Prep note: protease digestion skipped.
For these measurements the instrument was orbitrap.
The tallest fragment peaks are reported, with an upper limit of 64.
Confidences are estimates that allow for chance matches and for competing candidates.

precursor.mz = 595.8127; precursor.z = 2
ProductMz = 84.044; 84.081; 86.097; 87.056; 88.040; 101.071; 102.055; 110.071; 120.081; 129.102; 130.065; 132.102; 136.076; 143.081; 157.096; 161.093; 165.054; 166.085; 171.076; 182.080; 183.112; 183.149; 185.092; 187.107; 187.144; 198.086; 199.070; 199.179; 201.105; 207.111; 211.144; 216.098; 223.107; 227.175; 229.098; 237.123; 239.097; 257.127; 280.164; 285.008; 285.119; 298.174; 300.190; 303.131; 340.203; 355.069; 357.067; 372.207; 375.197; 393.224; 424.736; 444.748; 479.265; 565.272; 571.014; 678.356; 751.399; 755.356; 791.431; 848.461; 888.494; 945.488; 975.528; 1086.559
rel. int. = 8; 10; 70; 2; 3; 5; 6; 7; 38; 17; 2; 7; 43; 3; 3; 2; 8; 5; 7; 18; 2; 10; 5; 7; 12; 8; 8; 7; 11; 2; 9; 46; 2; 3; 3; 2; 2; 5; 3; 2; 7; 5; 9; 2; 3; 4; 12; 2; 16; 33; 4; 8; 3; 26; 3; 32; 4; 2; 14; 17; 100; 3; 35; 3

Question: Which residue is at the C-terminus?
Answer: Phenylalanine (F).

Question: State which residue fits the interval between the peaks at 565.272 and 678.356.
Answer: Measured gap 113.084 versus residue mass 113.084: a match to leucine or isoleucine (L/I).

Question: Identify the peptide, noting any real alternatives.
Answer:
1. NTSPLLGDARF - confident

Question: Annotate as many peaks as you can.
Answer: {"y1": 166.085, "y3": 393.224, "y5": 565.272, "y6": 678.356, "y7": 791.431, "y8": 888.494, "y8(2+)": 444.748, "y9": 975.528, "b2": 216.098, "b3": 303.131, "y9-H2O(2+)": 479.265, "b2-H2O": 198.086, "b2-NH3": 199.070, "b3-H2O": 285.119, "a1": 87.056, "int(SP-CO)": 157.096, "int(PL-CO)": 183.149, "int(SP)": 185.092, "int(LL-CO)": 199.179, "int(PL)": 211.144, "int(LL)": 227.175, "int(SPL-H2O)": 280.164, "int(SPL)": 298.174, "immonium L/I": 86.097, "immonium D": 88.040, "immonium F": 120.081}

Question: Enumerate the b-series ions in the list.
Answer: b2 and b3.